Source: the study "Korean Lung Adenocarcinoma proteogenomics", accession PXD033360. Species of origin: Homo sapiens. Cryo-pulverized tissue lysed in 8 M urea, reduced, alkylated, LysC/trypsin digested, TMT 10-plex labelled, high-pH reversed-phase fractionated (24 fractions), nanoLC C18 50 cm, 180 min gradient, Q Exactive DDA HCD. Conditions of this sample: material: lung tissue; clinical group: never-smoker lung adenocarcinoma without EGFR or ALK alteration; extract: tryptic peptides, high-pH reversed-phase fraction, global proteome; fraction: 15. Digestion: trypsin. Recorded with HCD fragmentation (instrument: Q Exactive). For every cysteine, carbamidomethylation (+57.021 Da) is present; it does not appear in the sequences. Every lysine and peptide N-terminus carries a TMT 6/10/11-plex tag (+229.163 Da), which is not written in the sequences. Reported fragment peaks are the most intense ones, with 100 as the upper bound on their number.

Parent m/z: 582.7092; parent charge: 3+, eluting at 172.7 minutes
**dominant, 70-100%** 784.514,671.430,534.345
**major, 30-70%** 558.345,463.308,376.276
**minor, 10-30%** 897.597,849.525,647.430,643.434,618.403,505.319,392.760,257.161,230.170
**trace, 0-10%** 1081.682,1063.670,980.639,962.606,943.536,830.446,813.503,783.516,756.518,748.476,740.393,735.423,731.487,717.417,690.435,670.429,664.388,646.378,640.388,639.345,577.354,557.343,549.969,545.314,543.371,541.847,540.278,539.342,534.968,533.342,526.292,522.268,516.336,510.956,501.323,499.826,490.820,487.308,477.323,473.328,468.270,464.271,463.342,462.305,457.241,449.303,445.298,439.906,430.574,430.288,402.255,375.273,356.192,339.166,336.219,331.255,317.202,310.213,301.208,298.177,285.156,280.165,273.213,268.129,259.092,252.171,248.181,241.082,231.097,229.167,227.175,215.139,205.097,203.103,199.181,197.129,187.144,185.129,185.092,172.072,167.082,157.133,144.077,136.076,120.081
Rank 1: ATVGILITTIASK
Conf.: 99%
Mods: only the fixed ones
Chemical formula: C74[13C]8H146N16[15N]2O22
Calculated monoisotopic mass: 1745.1068 Da
Error: -0.6 ppm
Explained intensity: 71%
Bonds covered: 12 of 12
From protein: Transportin-1 (TNPO1, Q92973)
Location: 116-128
Measured neutral mass: 1745.106 Da
Matched peaks:
mz,ion
376.276,y1+
463.308,y2+
534.345,y3+
647.430,y4+
748.476,y5+
849.525,y6+
962.606,y7+
301.208,b1+
402.255,b2+
501.323,b3+
558.345,b4+
671.430,b5+
784.514,b6+
897.597,b7+
445.298,y2-H2O+
516.336,y3-H2O+
980.639,b8-H2O+
1081.682,b9-H2O+
273.213,a1+
473.328,a3+
643.434,a5+
756.518,a6+
157.133,internal-IA-CO
185.092,internal-TT-H2O
185.129,internal-IA
187.144,internal-IT-CO
197.129,internal-IT-H2O
199.181,internal-IL-CO
203.103,internal-TT
215.139,internal-IT
227.175,internal-IL
230.170,whole tag